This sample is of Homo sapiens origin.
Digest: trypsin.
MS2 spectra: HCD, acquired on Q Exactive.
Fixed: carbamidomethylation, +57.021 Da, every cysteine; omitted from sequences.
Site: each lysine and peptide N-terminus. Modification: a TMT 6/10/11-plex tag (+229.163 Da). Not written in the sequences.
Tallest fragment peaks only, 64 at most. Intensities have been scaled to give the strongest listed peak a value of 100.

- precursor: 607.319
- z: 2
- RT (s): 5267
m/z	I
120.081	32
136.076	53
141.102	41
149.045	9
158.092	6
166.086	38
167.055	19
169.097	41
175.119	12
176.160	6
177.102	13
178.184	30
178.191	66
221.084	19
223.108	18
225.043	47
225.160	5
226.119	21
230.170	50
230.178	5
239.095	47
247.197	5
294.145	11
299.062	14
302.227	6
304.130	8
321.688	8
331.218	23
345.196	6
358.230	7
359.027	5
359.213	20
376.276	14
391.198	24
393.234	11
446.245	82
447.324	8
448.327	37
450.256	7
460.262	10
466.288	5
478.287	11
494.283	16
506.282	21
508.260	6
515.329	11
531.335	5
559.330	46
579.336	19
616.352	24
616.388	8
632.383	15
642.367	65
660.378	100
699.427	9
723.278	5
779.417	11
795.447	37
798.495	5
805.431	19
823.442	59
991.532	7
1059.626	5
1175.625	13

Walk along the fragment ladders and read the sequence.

The neutral mass is 1212.623 Da for the 2+ precursor at m/z 607.319.

Beginning at water plus a proton (19.018), read the y ions from the C-terminus:
y1 166.086: +147.068 = F
y2 223.108: +57.022 = G
y3 294.145: +71.037 = A
y4 391.198: +97.053 = P
Delta (MH+ - last y): 822.43 = a stretch of undetermined residues

b ions, from the N-terminus, starting at a proton (1.007):
b1 331.218: +330.211 = T with the terminal +229.16
b2 446.245: +115.027 = D
b3 559.330: +113.085 = L/I
b4 660.378: +101.048 = T
b5 823.442: +163.064 = Y
b7 991.532: +168.090 = a mass that would fit A + P
The last b ion falls 204.09 short of MH+ minus water, which corresponds to a mass that would fit F + G

Spectrum assigned to TDITYPAGF (calc. 1212.623 Da). These steps cannot tell L from I.

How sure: high
Assigned peaks:
120.081,immonium F
136.076,immonium Y
141.102,PA-CO internal
166.086,y1
169.097,PA internal
223.108,y2
226.119,PAG internal
230.170,cleaved tag
294.145,y3
331.218,b1
391.198,y4
446.245,b2
531.335,a3
559.330,b3
632.383,a4
642.367,b4-H2O
660.378,b4
795.447,a5
805.431,b5-H2O
823.442,b5
991.532,b7